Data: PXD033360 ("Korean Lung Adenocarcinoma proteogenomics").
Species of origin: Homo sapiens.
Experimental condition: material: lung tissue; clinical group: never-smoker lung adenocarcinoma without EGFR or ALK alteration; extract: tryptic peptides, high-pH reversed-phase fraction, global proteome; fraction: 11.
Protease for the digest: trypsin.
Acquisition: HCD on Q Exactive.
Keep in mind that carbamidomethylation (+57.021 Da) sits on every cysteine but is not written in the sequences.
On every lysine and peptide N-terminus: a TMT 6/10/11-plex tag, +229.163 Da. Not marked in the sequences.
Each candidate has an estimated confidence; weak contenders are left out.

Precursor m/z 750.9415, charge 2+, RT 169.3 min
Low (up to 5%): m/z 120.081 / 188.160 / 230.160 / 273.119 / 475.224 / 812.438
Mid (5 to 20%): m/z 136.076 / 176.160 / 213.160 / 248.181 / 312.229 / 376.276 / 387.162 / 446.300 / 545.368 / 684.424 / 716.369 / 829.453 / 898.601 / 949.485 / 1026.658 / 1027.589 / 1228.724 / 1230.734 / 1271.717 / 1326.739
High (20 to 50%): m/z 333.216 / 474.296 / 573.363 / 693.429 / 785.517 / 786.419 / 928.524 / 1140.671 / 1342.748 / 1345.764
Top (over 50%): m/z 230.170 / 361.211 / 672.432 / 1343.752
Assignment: MLVVLLQANRD
Estimated confidence: secure
Not ruled out: none
Mods: only the fixed ones | Elemental formula: C63[13C]4H118N17[15N]O18S | Theoretical neutral mass: 1499.8697 Da | Backbone bonds with an ion: 8 of 10 | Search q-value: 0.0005 | Taxon: Homo sapiens
Labelled peaks: 213.160 = int(LV); 230.170 = cleaved tag; 273.119 = y2-NH3; 312.229 = int(LVV); 333.216 = a1; 361.211 = b1; 387.162 = y3-NH3; 446.300 = a2; 474.296 = b2; 475.224 = y4; 545.368 = a3; 573.363 = b3; 672.432 = b4; 684.424 = b10++; 716.369 = y6; 785.517 = b5; 829.453 = y7; 898.601 = b6; 928.524 = y8; 1026.658 = b7; 1027.589 = y9; 1140.671 = y10